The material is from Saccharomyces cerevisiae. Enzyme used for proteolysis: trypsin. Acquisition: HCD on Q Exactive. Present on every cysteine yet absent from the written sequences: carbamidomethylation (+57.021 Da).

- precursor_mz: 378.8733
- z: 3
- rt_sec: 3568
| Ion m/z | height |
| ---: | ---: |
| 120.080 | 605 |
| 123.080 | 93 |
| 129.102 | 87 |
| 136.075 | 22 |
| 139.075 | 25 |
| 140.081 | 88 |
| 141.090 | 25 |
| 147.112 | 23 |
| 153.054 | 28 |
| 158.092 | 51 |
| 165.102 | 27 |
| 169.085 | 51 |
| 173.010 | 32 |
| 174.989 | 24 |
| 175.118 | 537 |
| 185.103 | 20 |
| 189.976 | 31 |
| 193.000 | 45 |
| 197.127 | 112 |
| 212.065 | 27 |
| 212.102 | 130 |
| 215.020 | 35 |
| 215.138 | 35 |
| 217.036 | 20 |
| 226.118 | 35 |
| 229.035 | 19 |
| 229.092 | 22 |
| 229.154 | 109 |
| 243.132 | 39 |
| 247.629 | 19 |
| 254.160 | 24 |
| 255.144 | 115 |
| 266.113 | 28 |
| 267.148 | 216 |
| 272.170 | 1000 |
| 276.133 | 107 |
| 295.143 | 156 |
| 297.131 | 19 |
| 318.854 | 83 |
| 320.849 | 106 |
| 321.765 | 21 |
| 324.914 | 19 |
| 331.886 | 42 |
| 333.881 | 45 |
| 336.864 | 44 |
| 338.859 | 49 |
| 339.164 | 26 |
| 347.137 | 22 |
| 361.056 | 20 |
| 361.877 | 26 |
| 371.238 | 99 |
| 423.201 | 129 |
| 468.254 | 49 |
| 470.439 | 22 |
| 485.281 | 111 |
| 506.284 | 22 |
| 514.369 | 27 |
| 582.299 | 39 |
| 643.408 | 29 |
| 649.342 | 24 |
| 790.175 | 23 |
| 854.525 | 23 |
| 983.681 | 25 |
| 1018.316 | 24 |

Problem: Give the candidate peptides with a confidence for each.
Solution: FFQLNNVPR 0.99

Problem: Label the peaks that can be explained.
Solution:
* 175.12 = y1
* 272.17 = y2
* 371.24 = y3
* 485.28 = y4
* 295.14 = b2
* 423.20 = b3
* 158.09 = y1-NH3
* 254.16 = y2-H2O
* 255.14 = y2-NH3
* 468.25 = y4-NH3
* 582.30 = y5-NH3
* 267.15 = a2
* 197.13 = internal VP
* 229.09 = internal NN
* 276.13 = internal FQ
* 120.08 = F immonium

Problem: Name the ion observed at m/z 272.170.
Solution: That's y2 at m/z 272.170, in other words the last 2 residues (PR), charge 1+.

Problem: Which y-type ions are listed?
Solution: y1, y2, y3 and y4.

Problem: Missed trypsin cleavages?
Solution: No missed sites.

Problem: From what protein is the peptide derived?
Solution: Dolichyl-diphosphooligosaccharide--protein glycosyltransferase subunit 3 (OST3, P48439), residues 126 to 134.